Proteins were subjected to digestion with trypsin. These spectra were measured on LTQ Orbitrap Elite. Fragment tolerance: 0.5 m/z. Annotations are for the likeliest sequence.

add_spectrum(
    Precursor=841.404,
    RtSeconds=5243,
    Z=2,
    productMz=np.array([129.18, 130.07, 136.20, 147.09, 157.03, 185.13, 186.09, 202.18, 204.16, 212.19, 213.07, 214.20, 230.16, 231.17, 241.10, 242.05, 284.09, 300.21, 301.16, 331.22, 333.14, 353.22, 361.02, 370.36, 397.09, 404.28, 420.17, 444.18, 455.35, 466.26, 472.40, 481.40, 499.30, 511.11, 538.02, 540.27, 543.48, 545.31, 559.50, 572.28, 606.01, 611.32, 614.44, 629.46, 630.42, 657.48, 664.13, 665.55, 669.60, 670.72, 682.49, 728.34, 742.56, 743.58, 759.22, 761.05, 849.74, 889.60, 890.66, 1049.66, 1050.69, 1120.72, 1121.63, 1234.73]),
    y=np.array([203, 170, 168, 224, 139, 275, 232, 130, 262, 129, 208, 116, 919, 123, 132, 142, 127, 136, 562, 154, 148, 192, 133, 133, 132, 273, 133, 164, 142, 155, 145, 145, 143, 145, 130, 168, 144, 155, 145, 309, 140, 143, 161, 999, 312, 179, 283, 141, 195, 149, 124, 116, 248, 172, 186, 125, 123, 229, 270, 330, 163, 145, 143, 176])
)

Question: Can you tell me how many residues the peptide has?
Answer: Peptide length = 16 residues.

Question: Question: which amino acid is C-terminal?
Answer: K (lysine).

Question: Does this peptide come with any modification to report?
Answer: Yes. To be listed: carbamidomethylation on C7.

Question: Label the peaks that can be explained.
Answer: y1-H2O (129.18), y1 (147.09), a2 (202.18), b2-H2O (212.19), b2-NH3 (213.07), b2 (230.16), b3-NH3 (284.09), b3 (301.16), y3 (331.22), y4-H2O (370.36), a4 (420.17), b5-NH3 (545.31), y6 (572.28), y7 (629.46), y7 13C (630.42), y8 (742.56), y9 (889.60), y10 (1049.66), y10 13C (1050.69), y11 (1120.72), y12 (1234.73)

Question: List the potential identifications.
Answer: DNAFNAC[+57.0215]FLGPSGALK, 0.99